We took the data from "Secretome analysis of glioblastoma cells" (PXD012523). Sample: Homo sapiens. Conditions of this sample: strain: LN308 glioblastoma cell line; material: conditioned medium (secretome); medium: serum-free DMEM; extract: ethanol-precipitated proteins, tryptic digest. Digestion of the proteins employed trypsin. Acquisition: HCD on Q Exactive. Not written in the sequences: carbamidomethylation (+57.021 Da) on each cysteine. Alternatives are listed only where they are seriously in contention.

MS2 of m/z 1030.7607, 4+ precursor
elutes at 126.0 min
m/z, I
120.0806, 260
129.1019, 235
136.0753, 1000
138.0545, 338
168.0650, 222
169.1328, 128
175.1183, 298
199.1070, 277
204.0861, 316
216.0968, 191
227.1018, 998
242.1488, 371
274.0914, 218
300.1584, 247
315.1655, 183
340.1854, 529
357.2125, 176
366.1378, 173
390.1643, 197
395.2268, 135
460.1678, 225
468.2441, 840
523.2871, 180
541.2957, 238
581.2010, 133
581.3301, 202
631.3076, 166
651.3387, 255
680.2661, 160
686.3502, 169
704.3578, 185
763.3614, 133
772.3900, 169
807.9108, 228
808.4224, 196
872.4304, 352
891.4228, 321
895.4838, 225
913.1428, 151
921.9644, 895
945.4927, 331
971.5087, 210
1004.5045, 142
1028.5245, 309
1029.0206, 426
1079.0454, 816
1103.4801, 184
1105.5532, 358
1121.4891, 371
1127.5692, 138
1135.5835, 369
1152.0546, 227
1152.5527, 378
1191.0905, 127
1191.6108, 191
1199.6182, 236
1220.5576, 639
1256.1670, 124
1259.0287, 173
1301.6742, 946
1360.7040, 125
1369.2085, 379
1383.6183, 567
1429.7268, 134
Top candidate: EGILQYCQEVYPELQITNVVEANQPVTIQNWCKR
Confidence in the match: 0.99
Not ruled out: none
Mass error: -1.4 ppm
Matched intensity: 78%
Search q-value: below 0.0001
Species: Homo sapiens
Measured neutral mass: 4119.014 Da
Stretches of unproven order: E1-I3, L4-Q5, C7-E9, P12-E13, P25-V26, N30-K33
Assignments: 175.1183 = y1; 763.3614 = y5; 891.4228 = y6; 1004.5045 = y7; 1105.5532 = y8; 1301.6742 = y10; 651.3387 = y10++; 1429.7268 = y11; 772.3900 = y12++; 807.9108 = y13++; 872.4304 = y14++; 921.9644 = y15++; 971.5087 = y16++; 1028.5245 = y17++; 1079.0454 = y18++; 1135.5835 = y19++; 1199.6182 = y20++; 1256.1670 = y21++; 1369.2085 = y23++; 913.1428 = y23+++; 300.1584 = b3; 541.2957 = b5; 704.3578 = b6; 1121.4891 = b9; 1220.5576 = b10; 1383.6183 = b11; 631.3076 = y4-H2O; 1191.0905 = y20-NH3++; 1360.7040 = y23-NH3++; 395.2268 = b4-H2O; 523.2871 = b5-H2O; 686.3502 = b6-H2O; 1103.4801 = b9-H2O; 199.1070 = int PE-CO; 216.0968 = int TN; 227.1018 = int PE; 242.1488 = int LQ; 315.1655 = int TNV; 340.1854 = int PEL; 390.1643 = int YPE; 468.2441 = int PELQ; 581.2010 = int YCQE; 581.3301 = int PELQI; 136.0753 = imm Y; 1029.0206 = y17++ isotope